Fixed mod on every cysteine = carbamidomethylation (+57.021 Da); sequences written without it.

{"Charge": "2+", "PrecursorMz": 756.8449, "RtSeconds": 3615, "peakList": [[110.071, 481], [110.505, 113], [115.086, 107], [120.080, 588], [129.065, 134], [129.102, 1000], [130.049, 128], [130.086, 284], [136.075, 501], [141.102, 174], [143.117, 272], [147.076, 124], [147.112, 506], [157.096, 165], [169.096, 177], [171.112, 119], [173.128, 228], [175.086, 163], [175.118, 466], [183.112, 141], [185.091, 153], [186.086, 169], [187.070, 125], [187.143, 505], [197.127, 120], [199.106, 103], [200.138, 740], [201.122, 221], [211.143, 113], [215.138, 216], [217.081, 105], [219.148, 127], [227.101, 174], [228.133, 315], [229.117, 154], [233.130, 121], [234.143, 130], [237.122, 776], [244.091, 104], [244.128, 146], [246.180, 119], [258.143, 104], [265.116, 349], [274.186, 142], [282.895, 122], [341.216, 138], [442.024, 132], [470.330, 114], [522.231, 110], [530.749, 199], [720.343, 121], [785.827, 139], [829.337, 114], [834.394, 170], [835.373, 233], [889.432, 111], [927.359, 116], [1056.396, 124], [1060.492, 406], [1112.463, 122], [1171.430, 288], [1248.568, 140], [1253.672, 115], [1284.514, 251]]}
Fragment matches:
129.10: y1-H2O
237.12: a2
147.11: y1
136.08: Imm-Y
1060.49: y9
265.12: b2
130.09: y1-NH3
530.75: y9++
834.39: y7
1248.57: y11
522.23: y9-NH3++
Peptide call: TYTSPEEIDAQMK (90%)
Molecular formula: C64H101N15O25S | Monoisotopic mass: 1511.6814 Da | Explained intensity: 31% | Backbone bonds with an ion: 4 of 12 | Protein: Pdgfa associated protein 1b (PDAP1, A0A671WAJ4) | Neutral mass: 1511.675 Da

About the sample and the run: The sample originates from Sparus aurata. Peptides were produced with trypsin as the protease. Instrument: Q Exactive.